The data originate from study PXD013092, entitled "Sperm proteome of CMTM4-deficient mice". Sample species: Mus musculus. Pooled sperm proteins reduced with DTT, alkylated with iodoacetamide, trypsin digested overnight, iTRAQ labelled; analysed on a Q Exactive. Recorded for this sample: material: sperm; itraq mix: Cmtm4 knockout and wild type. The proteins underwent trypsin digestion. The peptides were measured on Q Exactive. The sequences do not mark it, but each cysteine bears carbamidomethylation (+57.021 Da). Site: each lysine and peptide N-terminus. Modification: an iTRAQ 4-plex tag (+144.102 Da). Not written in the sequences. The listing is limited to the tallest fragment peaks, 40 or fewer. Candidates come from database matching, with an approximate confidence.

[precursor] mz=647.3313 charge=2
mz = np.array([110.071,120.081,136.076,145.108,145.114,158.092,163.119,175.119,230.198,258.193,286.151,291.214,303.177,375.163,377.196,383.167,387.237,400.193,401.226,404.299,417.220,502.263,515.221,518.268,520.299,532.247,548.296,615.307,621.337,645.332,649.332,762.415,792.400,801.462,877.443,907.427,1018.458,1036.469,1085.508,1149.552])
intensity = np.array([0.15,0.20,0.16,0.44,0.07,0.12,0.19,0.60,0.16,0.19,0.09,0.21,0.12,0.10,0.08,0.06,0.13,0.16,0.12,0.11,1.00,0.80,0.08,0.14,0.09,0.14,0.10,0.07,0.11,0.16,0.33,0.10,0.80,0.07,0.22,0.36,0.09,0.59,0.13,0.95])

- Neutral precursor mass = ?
  Neutral mass: 1292.648 Da; formula: (m/z − 1.00728) × 2.

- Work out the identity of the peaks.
  175.119 [y1 +R], 303.177 [y2 +Q], 417.220 [y3 +N], 532.247 [y4 +D], 645.332 [y5 +L], 792.400 [y6 +F], 907.427 [y7 +D], 1036.469 [y8 +E], 258.193 [b1 +L], 387.237 [b2 +E], 502.263 [b3 +D], 649.332 [b4 +F], 762.415 [b5 +L], 877.443 [b6 +D], 158.092 [y1-NH3], 286.151 [y2-NH3], 400.193 [y3-NH3], 515.221 [y4-NH3], 1018.458 [y8-H2O], 230.198 [a1], 621.337 [a4], 120.081 [F immonium], 145.108 [whole tag]

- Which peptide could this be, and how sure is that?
  LEDFLDNQR
Chance of being right: 99%

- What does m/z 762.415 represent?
  m/z 762.415: b5, the first 5 residues (LEDFL), charge 1+.

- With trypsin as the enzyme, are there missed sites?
  It has none.

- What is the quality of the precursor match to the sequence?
  Since the calculated m/z is 647.3314, the error works out to -0.2 ppm.

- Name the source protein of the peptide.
  Serine/threonine-protein kinase N2 (Pkn2, Q8BWW9), residues 450 to 458.